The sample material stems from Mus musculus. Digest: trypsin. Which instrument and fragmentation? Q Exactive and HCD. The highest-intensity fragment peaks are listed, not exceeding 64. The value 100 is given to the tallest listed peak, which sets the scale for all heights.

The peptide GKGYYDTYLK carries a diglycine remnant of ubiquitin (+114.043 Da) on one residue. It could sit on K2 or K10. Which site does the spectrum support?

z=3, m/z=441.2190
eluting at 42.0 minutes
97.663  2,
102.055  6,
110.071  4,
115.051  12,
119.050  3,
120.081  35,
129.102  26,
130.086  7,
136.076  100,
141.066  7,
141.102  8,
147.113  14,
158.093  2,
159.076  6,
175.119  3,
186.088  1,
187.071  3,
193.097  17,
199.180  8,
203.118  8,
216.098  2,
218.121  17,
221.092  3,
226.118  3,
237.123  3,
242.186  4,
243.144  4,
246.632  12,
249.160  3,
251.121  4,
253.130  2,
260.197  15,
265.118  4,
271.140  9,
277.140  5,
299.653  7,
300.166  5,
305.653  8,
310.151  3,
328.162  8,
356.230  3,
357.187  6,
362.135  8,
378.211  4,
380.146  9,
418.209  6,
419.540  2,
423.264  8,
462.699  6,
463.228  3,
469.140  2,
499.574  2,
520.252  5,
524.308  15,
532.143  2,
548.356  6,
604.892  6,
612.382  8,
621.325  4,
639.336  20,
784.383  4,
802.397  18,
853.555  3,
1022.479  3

A modification at K2 accounts for y4 at 524.308, y5 at 639.336 and y6 at 802.397, whereas one at K10 does not. It sits on K2: GK[GG]GYYDTYLK.

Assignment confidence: secure, 99%
Peak labels: y1-H2O at 129.10 | y1-NH3 at 130.09 | imm. Y at 136.08 | y1 at 147.11 | int GY-CO at 193.10 | int GY at 221.09 | int TY-CO at 237.12 | y2-H2O at 242.19 | y2 at 260.20 | int TY at 265.12 | b2 at 300.17 | b3 at 357.19 | int YDT-H2O at 362.14 | int YDT at 380.15 | y3 at 423.26 | int K[GG]GY at 463.23 | b4 at 520.25 | y4 at 524.31 | y5-H2O at 621.33 | y5 at 639.34 | y6-H2O at 784.38 | y6 at 802.40 | y8 at 1022.48